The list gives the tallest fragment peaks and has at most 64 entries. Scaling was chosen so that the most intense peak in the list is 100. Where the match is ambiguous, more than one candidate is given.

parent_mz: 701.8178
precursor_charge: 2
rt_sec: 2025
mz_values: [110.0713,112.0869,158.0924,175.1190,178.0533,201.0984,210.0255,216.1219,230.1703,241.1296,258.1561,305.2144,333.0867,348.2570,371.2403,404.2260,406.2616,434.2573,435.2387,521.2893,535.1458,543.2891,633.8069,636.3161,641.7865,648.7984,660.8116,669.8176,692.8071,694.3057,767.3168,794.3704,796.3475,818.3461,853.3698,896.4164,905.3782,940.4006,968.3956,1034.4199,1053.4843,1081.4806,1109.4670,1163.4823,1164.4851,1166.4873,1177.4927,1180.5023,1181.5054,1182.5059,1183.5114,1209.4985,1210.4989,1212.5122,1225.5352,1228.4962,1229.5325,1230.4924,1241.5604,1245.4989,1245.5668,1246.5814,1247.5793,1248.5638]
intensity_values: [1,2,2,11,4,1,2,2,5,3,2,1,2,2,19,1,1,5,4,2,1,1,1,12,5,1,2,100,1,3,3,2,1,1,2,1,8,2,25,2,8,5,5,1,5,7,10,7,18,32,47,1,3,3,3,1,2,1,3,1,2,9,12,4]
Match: (tmtpro)-ESDC(cam)GDIM(ox)R
Confidence in the match: 99%
Explained intensity: 51% | Cleavages seen: 8 of 8 | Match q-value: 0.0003
Fragment matches: [(112.09, "Imm-R-NH3"), (158.09, "y1-NH3"), (175.12, "y1"), (258.16, "y2-CH4SO"), (305.21, "whole tag"), (371.24, "y3-CH4SO"), (406.26, "a1"), (434.26, "b1"), (435.24, "y3"), (521.29, "b2"), (543.29, "y5-CH4SO"), (636.32, "b3"), (669.82, "precursor-CH4SO^2+"), (692.81, "precursor-H2O^2+"), (767.32, "y6"), (796.35, "b4"), (818.35, "y7-CH4SO"), (853.37, "b5"), (905.38, "y8-CH4SO"), (940.40, "a6"), (968.40, "b6"), (1053.48, "a7"), (1081.48, "b7"), (1210.50, "b8-H2O")]

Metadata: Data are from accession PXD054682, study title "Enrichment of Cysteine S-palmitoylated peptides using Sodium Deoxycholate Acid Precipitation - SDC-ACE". Species in the dataset: Acyrthosiphon pisum and Mus musculus. Sample details: material: tissue membrane protein fraction (pooled TMT mix of six tissues); tmt channels: kidney, heart, brain, liver, brown adipose tissue, white adipose tissue (2 replicates each), tissue mixture; extract: SDC-ACE enriched de-palmitoylated peptides; method: TMTpro labelling, high pH RP fractionation, Orbitrap Exploris 480, HCD; fraction: high pH fraction 05. Enzyme: trypsin. Fragmentation by HCD.